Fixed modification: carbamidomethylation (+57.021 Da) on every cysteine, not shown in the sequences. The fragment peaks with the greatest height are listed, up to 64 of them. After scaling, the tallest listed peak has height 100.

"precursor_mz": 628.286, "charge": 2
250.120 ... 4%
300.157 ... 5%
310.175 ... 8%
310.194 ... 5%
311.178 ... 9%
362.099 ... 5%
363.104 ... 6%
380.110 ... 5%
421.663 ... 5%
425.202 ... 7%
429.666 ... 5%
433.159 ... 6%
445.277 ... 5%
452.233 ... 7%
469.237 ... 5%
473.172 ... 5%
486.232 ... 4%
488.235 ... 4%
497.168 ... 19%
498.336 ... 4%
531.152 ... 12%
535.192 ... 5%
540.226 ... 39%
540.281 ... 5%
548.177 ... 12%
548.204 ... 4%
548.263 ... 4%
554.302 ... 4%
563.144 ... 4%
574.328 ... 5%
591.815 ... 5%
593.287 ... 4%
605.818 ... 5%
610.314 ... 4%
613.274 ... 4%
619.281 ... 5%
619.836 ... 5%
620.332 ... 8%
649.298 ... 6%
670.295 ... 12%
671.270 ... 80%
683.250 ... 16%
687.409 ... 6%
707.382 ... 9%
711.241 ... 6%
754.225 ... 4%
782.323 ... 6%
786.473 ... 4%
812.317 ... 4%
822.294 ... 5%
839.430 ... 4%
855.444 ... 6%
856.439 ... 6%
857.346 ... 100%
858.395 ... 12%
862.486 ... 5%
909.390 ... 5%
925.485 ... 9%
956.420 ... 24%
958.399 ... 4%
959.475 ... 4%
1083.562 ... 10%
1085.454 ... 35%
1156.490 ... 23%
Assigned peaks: 310.175 [y2 +YK], 425.202 [y3 +D], 540.226 [y4 +D], 671.270 [y5 +M], 857.346 [y6 +W], 956.420 [y7 +V], 1085.454 [y8 +E], 1156.490 [y9 +A], 300.157 [b3 +VAE], 619.281 [p-H2O++], 362.099 [internal MDD], 486.232 [internal AEVW], 548.177 [internal WMDD]
ID: VAEVWMDDYK
Certainty: confident, 99%
Mods: none | Chemical formula: C57H82N12O18S | Calculated monoisotopic mass: 1254.5591 Da | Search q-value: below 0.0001 | Neutral mass: 1254.557 Da

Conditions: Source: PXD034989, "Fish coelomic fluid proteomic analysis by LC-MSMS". The peptides come from proteins digested with trypsin. Acquisition instrument: timsTOF Pro.